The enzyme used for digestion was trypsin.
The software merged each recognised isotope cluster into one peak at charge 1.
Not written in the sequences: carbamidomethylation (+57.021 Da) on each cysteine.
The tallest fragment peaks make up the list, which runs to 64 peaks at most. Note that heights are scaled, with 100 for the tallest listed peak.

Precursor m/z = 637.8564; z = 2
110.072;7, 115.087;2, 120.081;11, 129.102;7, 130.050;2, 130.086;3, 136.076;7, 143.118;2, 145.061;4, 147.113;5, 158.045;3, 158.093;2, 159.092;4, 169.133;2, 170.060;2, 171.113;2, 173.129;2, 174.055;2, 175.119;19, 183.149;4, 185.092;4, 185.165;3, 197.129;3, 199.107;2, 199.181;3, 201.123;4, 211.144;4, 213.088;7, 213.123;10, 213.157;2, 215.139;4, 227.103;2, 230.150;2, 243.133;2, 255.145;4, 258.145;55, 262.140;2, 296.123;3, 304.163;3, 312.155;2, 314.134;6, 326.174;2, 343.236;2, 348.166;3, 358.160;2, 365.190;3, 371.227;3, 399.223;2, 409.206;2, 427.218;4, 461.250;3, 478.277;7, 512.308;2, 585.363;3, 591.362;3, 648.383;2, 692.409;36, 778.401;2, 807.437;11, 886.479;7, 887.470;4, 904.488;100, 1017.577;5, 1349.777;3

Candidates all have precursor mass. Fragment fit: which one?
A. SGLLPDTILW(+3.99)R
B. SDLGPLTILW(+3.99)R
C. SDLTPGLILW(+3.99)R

A
Matching b and y ions: 11 for A, 5 for B and 4 for C.

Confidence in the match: high, 90%
Peak labels:
ion	m/z
y7	904.49
b3	258.15
y5	692.41
y1	175.12
y6	807.44
y7-H2O	886.48
y3	478.28
PD internal	213.09
PDT internal	314.13
y8	1017.58
LP-CO internal	183.15
LP internal	211.14
y7-NH3	887.47
TI internal	215.14
LPDT internal	427.22
PD-CO internal	185.09
imm W	159.09
b2	145.06
y4	591.36
y3-NH3	461.25
y2-NH3	348.17
TI-H2O internal	197.13
LW(+3.99) internal	304.16
b4	371.23
y2	365.19
PDT-H2O internal	296.12
a4	343.24
a3	230.15
y1-NH3	158.09
GL internal	171.11
GL-CO internal	143.12